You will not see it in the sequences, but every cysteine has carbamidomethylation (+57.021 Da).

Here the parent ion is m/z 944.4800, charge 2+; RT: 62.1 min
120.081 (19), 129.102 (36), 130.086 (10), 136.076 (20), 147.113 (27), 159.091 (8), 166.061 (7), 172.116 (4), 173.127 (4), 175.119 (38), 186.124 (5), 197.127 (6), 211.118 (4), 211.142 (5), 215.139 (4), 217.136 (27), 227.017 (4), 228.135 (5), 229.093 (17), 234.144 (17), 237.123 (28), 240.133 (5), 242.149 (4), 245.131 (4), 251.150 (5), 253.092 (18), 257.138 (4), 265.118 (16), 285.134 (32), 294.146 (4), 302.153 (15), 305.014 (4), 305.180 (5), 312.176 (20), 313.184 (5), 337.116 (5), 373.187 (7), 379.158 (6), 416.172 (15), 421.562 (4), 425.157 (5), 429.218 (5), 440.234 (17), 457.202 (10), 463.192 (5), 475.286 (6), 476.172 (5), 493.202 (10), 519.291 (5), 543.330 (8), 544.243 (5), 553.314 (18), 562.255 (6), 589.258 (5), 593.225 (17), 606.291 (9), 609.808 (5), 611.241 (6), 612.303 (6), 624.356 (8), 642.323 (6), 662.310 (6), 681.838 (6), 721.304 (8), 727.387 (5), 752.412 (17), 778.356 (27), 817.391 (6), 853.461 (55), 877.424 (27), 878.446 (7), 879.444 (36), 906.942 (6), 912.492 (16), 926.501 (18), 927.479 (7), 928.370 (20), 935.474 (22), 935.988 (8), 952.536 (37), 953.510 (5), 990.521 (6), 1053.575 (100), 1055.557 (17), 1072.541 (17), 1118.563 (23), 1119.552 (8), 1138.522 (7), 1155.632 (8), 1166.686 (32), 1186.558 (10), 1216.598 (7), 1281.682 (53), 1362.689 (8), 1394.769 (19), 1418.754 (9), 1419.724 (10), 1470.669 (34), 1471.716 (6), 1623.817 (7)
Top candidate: TYNNLDITVTQALQHR isolated at M+1, probability 90%
Mods: none
Formula: C81H131N25O27
Matched intensity: 39%
From protein: 5'-AMP-activated protein kinase subunit gamma-2 (PRKAG2, Q9UGJ0)
Residues: 486-501
Measured neutral mass: 1886.945 Da (M+1 peak)
Marked peaks:
175.119,y1
312.176,y2
440.234,y3
553.314,y4
624.356,y5
752.412,y6
853.461,y7
952.536,y8
1053.575,y9
1281.682,y11
1394.769,y12
265.118,b2
379.158,b3
493.202,b4
606.291,b5
721.304,b6
476.172,b4-NH3
589.258,b5-NH3
237.123,a2
935.474,p-NH3++
313.184,internal QAL
457.202,internal NNLD
136.076,immonium Y

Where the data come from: Source species: Homo sapiens. The proteins were cleaved with trypsin. Note that fragmentation was by HCD.